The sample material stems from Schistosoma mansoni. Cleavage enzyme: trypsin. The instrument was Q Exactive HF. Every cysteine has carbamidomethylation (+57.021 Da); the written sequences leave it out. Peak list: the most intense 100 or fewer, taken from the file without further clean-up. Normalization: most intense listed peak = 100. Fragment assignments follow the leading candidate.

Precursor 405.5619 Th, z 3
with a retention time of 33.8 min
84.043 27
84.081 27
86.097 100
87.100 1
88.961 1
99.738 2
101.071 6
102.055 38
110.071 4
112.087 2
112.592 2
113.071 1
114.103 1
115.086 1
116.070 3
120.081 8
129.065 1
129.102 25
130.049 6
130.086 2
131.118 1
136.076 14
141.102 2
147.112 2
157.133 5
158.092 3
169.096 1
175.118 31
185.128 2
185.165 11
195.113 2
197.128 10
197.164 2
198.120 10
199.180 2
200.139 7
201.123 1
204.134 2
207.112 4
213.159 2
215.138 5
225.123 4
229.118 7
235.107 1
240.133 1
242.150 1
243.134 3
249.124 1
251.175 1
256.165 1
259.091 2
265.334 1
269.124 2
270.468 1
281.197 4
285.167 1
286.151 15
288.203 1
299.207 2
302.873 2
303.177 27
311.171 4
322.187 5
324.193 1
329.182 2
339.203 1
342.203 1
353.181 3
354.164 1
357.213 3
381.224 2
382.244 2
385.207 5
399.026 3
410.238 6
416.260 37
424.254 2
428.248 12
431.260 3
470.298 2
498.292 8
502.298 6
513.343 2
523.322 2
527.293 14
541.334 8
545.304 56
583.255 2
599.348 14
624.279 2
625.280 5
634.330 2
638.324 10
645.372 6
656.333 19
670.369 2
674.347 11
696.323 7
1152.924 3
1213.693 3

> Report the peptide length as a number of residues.
A total of 10 residues.

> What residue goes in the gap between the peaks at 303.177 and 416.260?
Delta = 113.083; match: leucine or isoleucine (L/I) (residue mass 113.084).

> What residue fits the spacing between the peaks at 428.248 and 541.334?
Observed difference: 113.086. Matching residue: leucine or isoleucine (L/I). Residue mass: 113.084.

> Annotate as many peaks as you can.
y1 175.12
y2 303.18
y3 416.26
y4 545.30
y5 674.35
b2 200.14
b3 299.21
b4 428.25
b5 541.33
b6 670.37
y1-NH3 158.09
y2-H2O 285.17
y2-NH3 286.15
y4-H2O 527.29
y5-H2O 656.33
b3-H2O 281.20
b3-H2O²⁺ 141.10
b4-H2O 410.24
b5-H2O 523.32
int VE-CO 201.12
int EL-CO 215.14
int EL-H2O 225.12
int VE 229.12
int LQ 242.15
int EL 243.13
int EE 259.09
int VEL-H2O 324.19
int KVE-H2O 339.20
int VEL 342.20
int KVE 357.21
int KVEL 470.30
Imm-E-H2O 84.04
Imm-K-NH3 84.08
Imm-L/I 86.10
Imm-Q 101.07
Imm-E 102.06
Imm-R-NH3 112.09
Imm-L/I M+1 87.10

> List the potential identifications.
AKVELEELQR
ID confidence: very strong

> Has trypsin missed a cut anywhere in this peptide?
Yes, 1: after K2.